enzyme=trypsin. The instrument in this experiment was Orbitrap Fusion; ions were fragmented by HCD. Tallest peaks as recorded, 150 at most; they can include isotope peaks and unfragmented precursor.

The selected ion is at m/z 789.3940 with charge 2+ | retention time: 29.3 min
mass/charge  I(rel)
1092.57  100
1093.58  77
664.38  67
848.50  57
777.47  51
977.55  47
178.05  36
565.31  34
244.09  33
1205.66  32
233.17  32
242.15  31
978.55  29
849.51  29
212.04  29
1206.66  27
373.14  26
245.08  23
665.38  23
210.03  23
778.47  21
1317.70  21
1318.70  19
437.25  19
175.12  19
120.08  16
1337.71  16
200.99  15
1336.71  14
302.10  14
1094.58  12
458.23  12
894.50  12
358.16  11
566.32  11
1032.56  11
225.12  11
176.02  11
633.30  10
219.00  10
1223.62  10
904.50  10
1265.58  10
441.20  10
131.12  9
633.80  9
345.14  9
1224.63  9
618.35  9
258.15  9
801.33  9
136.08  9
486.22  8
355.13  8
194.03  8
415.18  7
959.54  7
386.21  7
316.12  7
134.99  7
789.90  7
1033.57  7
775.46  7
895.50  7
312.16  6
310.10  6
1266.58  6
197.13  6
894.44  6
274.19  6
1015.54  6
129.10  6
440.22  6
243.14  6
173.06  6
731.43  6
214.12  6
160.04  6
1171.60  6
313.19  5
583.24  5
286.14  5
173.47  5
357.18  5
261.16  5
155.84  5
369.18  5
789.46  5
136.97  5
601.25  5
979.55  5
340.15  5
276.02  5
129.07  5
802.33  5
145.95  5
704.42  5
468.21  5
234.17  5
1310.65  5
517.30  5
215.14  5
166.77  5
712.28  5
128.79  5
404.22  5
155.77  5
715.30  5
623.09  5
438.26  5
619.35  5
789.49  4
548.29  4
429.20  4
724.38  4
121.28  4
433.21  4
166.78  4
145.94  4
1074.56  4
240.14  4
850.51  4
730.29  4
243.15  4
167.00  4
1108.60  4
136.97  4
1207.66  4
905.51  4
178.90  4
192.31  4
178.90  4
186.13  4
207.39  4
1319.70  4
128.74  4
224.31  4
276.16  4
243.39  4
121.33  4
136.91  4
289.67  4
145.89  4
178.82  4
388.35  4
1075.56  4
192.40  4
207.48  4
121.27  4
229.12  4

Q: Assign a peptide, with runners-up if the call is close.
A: AGDELDEAIVQYVR, probability 99%

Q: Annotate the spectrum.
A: y9 1092.57; y9+i 1093.58; y5 664.38; y7 848.50; y6 777.47; y8 977.55; y4 565.31; b3 244.09; y10 1205.66; y8+i 978.55; y7+i 849.51; y10+i 1206.66; b4 373.14; internal DE 245.08; y5+i 665.38; y6+i 778.47; y3 437.25; y1 175.12; internal GDE 302.10; y9+2i 1094.58; a5 458.23; internal DEL 358.16; y4+i 566.32; internal EL-H2O 225.12; a4 345.14; b8 801.33; imm. Y 136.08; b5 486.22; b4-H2O 355.13; internal GDEL 415.18; y8-H2O 959.54; internal DEA 316.12; y2 274.19; internal EL 243.14; internal GD 173.06; b6-H2O 583.24; b6 601.25; y8+2i 979.55; internal DEL-H2O 340.15; b2 129.07; b8+i 802.33; b5-H2O 468.21; internal EL-CO 215.14; b7-H2O 712.28; y3+i 438.26; y4-NH3 548.29; internal LDEA 429.20; y9-H2O 1074.56; y7+2i 850.51; b7 730.29; y10+2i 1207.66; y9-H2O+i 1075.56; internal LD 229.12

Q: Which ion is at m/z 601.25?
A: The annotation at m/z 601.25 is b6, which stands for the first 6 residues (AGDELD), charge 1+.

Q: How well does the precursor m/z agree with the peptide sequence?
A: Theory gives m/z 789.3939; the error is then +0.1 ppm.